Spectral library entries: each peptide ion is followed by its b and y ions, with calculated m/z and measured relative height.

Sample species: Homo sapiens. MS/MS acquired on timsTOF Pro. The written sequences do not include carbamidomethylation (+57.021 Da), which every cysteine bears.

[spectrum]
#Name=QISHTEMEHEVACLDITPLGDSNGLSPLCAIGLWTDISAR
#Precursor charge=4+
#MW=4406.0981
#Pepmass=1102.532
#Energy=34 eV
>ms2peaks
1362.683 | 559 y12; 1318.092 | 435 b24 2+; 1202.653 | 302 y11; 1131.616 | 115 y10; 1131.530 | 519 b20 2+; 1103.019 | 999 b19 2+; 1093.473 | 621 b9; 1018.532 | 89 y9;
997.951 | 541 b17 2+; 961.510 | 191 y8; 947.427 | 351 b16 2+; 915.483 | 404 y17 2+; 890.885 | 311 b15 2+; 848.426 | 213 y7; 786.914 | 546 y14 2+; 696.814 | 457 b12 2+;
662.347 | 417 y6; 601.830 | 386 y11 2+; 566.311 | 493 y10 2+; 561.299 | 431 y5; 446.272 | 426 y4; 333.188 | 324 y3

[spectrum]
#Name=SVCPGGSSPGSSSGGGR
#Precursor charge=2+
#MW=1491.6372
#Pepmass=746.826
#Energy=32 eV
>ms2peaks
1146.513 | 210 y14; 1060.436 | 166 b12; 1049.461 | 237 y13; 848.386 | 701 y10; 761.354 | 412 y9; 520.247 | 833 y6; 347.138 | 999 b3

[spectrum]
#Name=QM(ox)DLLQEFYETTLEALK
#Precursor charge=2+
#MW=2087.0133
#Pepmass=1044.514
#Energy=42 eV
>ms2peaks
1471.731 | 209 y12; 1313.572 | 155 b10; 1214.630 | 472 y10; 1067.562 | 619 y9; 1021.466 | 519 b8; 904.499 | 581 y8; 874.398 | 418 b7; 775.456 | 697 y7;
745.355 | 581 b6; 674.408 | 713 y6; 617.296 | 480 b5; 573.361 | 829 y5; 504.212 | 372 b4; 460.277 | 999 y4; 331.234 | 859 y3

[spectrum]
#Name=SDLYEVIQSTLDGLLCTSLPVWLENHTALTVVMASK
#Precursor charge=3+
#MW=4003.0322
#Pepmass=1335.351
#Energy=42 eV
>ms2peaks
1364.658 | 527 b12; 1235.645 | 329 y22 2+; 1179.103 | 376 y21 2+; 1035.499 | 445 b9; 1005.048 | 438 y18 2+; 948.506 | 602 y17 2+; 948.467 | 205 b8; 848.491 | 68 y8;
820.409 | 616 b7; 757.406 | 705 y14 2+; 735.407 | 383 y7; 707.325 | 520 b6; 700.864 | 664 y13 2+; 634.359 | 657 y6; 608.256 | 246 b5; 535.291 | 438 y5;
479.214 | 643 b4; 436.222 | 410 y4; 305.182 | 999 y3

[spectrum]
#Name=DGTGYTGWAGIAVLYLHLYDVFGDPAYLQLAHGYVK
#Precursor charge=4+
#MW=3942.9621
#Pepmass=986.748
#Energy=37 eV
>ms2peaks
1079.479 | 113 b11; 966.395 | 369 b10; 944.983 | 433 b18 2+; 915.505 | 93 y8; 838.337 | 310 b8; 787.446 | 157 y7; 680.375 | 674 y12 2+; 674.362 | 999 y6;
652.257 | 448 b7; 595.236 | 374 b6; 494.188 | 310 b5

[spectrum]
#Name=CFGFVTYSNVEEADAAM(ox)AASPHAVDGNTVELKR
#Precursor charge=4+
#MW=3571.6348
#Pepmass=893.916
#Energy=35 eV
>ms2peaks
1593.834 | 512 y15; 1304.562 | 331 b11; 1249.103 | 337 y24 2+; 1199.569 | 668 y23 2+; 1175.519 | 318 b10; 1135.047 | 306 y22 2+; 1130.616 | 269 y10; 1076.451 | 287 b9;
1070.526 | 425 y21 2+; 1035.008 | 468 y20 2+; 1031.548 | 62 y9; 977.494 | 456 y19 2+; 962.408 | 637 b8; 941.976 | 387 y18 2+; 916.521 | 293 y8; 906.457 | 837 y17 2+;
875.376 | 443 b7; 832.939 | 831 y16 2+; 797.421 | 393 y15 2+; 761.902 | 999 y14 2+; 718.386 | 412 y13 2+; 712.312 | 855 b6; 669.860 | 518 y12 2+; 644.409 | 344 y5;
611.265 | 543 b5; 545.341 | 793 y4; 512.196 | 662 b4; 365.128 | 750 b3; 308.106 | 206 b2

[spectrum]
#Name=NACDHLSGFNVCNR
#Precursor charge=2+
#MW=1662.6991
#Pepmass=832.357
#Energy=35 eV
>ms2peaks
1002.410 | 846 b9; 953.426 | 758 y8; 866.394 | 201 y7; 798.320 | 596 b7; 711.288 | 500 b6; 662.304 | 814 y5; 598.204 | 959 b5; 548.261 | 604 y4;
461.145 | 346 b4; 449.193 | 983 y3; 346.118 | 999 b3

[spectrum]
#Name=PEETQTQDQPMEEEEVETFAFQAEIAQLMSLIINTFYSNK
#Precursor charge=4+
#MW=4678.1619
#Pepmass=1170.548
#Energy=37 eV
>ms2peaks
1285.536 | 180 b11; 1201.625 | 385 y21 2+; 1166.106 | 107 y20 2+; 1099.578 | 351 y9; 1092.572 | 429 y19 2+; 1057.443 | 999 b9; 986.494 | 214 y8; 929.385 | 44 b8;
873.410 | 132 y7; 814.358 | 385 b7; 759.367 | 292 y6; 658.320 | 341 y5; 585.251 | 380 b5; 511.251 | 439 y4; 348.188 | 492 y3

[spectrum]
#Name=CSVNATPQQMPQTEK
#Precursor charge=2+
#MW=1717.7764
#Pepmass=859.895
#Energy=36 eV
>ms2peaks
986.436 | 342 b9; 861.413 | 440 y7; 733.355 | 559 y6; 633.266 | 999 b6; 602.314 | 797 y5; 532.218 | 510 b5; 377.203 | 363 y3; 347.138 | 880 b3

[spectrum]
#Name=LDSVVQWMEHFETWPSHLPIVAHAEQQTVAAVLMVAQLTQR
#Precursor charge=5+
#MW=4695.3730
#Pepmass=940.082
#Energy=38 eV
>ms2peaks
1229.703 | 150 y11; 1112.020 | 162 b18 2+; 1059.598 | 185 y9; 946.514 | 233 y8; 943.512 | 52 y17 2+; 828.425 | 143 b7; 815.473 | 640 y7; 716.405 | 999 y6;
645.368 | 138 y5; 642.346 | 152 b6; 530.303 | 288 y9 2+; 517.309 | 169 y4; 514.287 | 281 b5; 473.761 | 400 y8 2+; 415.219 | 128 b4; 408.240 | 209 y7 2+;
404.225 | 243 y3; 358.706 | 240 y6 2+; 316.150 | 195 b3; 303.178 | 321 y2

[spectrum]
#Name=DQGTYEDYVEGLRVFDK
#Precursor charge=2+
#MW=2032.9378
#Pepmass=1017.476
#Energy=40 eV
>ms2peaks
1469.727 | 238 y12; 1071.427 | 399 b9; 972.358 | 326 b8; 963.526 | 393 y8; 834.483 | 999 y7; 809.295 | 321 b7; 694.268 | 305 b6; 664.378 | 445 y5;
565.225 | 388 b5

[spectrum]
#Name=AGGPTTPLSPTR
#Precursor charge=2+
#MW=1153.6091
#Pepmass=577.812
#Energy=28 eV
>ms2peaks
1026.558 | 28 y10; 969.536 | 36 y9; 872.484 | 89 y8; 782.404 | 73 b9; 771.436 | 64 y7; 695.372 | 39 b8; 670.388 | 999 y6; 573.336 | 46 y5;
485.235 | 144 b6; 460.251 | 53 y4; 384.188 | 14 b5; 373.219 | 171 y3; 283.140 | 52 b4

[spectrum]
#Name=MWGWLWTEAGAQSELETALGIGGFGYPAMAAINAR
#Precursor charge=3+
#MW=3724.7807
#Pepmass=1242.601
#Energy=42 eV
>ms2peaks
1161.519 | 436 b9; 1134.572 | 224 y11; 914.488 | 614 y9; 875.459 | 528 y18 2+; 860.391 | 132 b6; 754.888 | 545 y15 2+; 674.312 | 626 b5; 457.747 | 999 y9 2+

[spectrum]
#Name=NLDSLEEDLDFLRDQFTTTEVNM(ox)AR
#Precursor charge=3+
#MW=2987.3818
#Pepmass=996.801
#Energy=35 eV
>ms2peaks
1404.653 | 336 b12; 1381.135 | 204 y23 2+; 1323.621 | 380 y22 2+; 1223.563 | 316 y20 2+; 1192.050 | 483 b20 2+; 1185.557 | 192 y10; 1159.042 | 212 y19 2+; 1144.500 | 292 b10;
1127.529 | 212 b19 2+; 1094.521 | 184 y18 2+; 1077.005 | 344 b18 2+; 1038.488 | 228 y9; 1037.007 | 312 y17 2+; 1029.474 | 44 b9; 1026.481 | 300 b17 2+; 975.958 | 344 b16 2+;
937.441 | 999 y8; 916.389 | 36 b8; 902.423 | 324 b15 2+; 838.394 | 559 b14 2+; 836.393 | 244 y7; 801.362 | 300 b7; 792.875 | 320 y13 2+; 780.881 | 384 b13 2+;
735.345 | 460 y6; 714.825 | 471 y12 2+; 672.320 | 240 b6; 657.311 | 280 y11 2+; 606.303 | 364 y5; 543.277 | 372 b5; 507.234 | 915 y4; 430.193 | 571 b4;
343.161 | 451 b3; 246.156 | 216 y2